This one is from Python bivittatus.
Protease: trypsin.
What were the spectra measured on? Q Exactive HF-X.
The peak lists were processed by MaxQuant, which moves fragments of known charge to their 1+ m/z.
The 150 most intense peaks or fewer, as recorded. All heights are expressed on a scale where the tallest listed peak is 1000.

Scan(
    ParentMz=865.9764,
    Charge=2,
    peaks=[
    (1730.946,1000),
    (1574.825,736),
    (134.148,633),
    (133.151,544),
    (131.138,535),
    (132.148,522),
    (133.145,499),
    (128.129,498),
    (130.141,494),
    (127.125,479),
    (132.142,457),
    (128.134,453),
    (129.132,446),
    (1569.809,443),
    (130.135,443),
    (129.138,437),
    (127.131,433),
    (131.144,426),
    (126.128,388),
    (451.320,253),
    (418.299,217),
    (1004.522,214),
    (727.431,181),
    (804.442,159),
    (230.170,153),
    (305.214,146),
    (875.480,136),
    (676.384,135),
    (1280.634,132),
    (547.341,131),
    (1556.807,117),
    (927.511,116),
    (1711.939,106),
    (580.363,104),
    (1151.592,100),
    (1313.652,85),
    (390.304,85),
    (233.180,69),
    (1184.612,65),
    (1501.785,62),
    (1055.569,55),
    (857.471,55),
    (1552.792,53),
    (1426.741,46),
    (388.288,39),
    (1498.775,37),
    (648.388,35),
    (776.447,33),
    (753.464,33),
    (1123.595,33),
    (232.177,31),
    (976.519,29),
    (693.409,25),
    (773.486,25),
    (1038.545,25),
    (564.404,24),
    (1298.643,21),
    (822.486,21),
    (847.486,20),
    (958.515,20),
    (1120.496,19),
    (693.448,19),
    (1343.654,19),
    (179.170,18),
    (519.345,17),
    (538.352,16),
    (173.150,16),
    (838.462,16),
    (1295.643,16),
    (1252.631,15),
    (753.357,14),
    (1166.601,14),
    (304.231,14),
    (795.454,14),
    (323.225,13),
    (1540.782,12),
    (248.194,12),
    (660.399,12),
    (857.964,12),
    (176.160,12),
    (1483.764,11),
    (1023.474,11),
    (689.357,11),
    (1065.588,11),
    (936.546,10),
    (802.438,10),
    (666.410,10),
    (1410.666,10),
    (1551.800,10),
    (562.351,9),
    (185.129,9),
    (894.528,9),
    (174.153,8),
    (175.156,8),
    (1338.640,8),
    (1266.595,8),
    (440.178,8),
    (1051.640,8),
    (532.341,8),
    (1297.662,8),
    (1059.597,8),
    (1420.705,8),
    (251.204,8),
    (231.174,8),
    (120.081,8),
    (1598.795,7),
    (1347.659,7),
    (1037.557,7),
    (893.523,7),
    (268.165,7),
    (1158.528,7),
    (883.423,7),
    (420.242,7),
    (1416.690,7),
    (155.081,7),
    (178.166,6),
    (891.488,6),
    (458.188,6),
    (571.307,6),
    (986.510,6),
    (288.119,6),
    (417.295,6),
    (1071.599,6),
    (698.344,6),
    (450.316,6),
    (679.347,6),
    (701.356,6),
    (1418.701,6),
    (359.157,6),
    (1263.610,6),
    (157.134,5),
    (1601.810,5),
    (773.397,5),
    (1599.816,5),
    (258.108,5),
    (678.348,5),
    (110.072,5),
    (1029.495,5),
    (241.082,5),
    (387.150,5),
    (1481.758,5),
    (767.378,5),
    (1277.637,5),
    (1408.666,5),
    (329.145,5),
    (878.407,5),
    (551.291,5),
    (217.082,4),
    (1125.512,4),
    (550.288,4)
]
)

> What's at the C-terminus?
K = lysine.

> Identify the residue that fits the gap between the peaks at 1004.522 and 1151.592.
For a gap of 147.070, the match is phenylalanine (F), with residue mass 147.068.

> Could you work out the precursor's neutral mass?
The calculation (m/z − 1.00728) × 2 returns 1729.938 Da.

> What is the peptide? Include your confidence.
[+304.2071]-LEEQAEFEK[+304.2071] (near certain, 99%)

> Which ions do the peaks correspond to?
{"120.081": "immonium F", "126.128": "reporter", "127.125": "reporter", "127.131": "reporter", "128.129": "reporter", "128.134": "reporter", "129.132": "reporter", "129.138": "reporter", "130.135": "reporter", "130.141": "reporter", "131.138": "reporter", "131.144": "reporter", "132.142": "reporter", "132.148": "reporter", "133.145": "reporter", "133.151": "reporter", "134.148": "reporter", "305.214": "tag ion", "329.145": "internal EQA", "387.150": "internal EEQ", "390.304": "a1+", "418.299": "b1+", "451.320": "y1+", "458.188": "internal EEQA", "519.345": "a2+", "547.341": "b2+", "562.351": "y2-H2O+", "580.363": "y2+", "648.388": "a3+", "676.384": "b3+", "727.431": "y3+", "776.447": "a4+", "804.442": "b4+", "838.462": "y4-H2O+", "847.486": "a5+", "857.471": "precursor-NH3++", "875.480": "b5+", "927.511": "y5+", "986.510": "b6-H2O+", "1004.522": "b6+", "1037.557": "y6-H2O+", "1038.545": "y6-NH3+", "1055.569": "y6+", "1123.595": "a7+", "1151.592": "b7+", "1166.601": "y7-H2O+", "1184.612": "y7+", "1252.631": "a8+", "1263.610": "b8-NH3+", "1280.634": "b8+", "1295.643": "y8-H2O+", "1313.652": "y8+", "1730.946": "precursor+"}

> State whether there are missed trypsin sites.
Zero.